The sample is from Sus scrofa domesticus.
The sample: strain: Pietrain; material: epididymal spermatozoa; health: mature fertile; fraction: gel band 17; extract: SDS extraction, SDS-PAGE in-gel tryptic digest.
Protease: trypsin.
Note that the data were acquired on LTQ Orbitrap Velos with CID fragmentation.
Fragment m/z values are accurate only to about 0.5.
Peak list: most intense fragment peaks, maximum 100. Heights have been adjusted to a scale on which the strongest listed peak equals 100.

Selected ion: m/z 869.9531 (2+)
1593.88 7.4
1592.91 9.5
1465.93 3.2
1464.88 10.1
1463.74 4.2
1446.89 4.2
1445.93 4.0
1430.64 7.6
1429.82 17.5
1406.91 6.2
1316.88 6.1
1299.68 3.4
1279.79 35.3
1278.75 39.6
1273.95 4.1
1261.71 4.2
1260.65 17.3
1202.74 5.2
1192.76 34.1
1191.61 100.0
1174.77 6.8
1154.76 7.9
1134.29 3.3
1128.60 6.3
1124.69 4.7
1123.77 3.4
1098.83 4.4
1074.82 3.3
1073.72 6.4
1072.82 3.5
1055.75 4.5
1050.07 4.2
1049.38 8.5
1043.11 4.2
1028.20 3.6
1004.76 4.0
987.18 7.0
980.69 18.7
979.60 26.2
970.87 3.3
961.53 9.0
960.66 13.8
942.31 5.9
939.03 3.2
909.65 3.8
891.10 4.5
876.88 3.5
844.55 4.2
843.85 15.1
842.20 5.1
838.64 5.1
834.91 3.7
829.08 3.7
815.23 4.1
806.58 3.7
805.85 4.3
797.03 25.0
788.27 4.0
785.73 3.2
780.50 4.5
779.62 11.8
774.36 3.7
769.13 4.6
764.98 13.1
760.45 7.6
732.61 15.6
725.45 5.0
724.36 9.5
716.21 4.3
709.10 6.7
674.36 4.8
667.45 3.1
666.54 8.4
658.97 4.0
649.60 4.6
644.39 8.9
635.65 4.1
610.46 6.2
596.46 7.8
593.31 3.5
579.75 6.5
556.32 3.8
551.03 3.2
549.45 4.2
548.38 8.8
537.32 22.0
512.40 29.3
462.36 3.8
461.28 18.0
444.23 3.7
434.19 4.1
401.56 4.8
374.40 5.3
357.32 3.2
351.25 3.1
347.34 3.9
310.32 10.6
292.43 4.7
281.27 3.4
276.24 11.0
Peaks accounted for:
mz,ion
310.32,y2+
537.32,y4+
666.54,y5+
779.62,y6+
979.60,y8+
1191.61,y10+
1278.75,y11+
1406.91,y12+
1463.74,y13+
732.61,y13++
276.24,b2+
461.28,b4+
548.38,b5+
760.45,b7+
960.66,b9+
1073.72,b10+
1202.74,b11+
1316.88,b12+
1429.82,b13+
1592.91,b14+
1260.65,y11-H2O+
1445.93,y13-H2O+
1446.89,y13-NH3+
444.23,b4-NH3+
1055.75,b10-H2O+
1299.68,b12-NH3+
462.36,b4+ M+1
549.45,b5+ M+1
667.45,y5+ M+1
780.50,y6+ M+1
961.53,b9+ M+1
980.69,y8+ M+1
1074.82,b10+ M+1
1192.76,y10+ M+1
1279.79,y11+ M+1
1430.64,b13+ M+1
1593.88,b14+ M+1
Candidate peptides:
1. FKGKSPDEALENIYK | confident
Modified residues: none
Intensity explained: 59%
Bonds covered: 11 of 14
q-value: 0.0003
Species: Sus scrofa
Precursor neutral mass: 1737.892 Da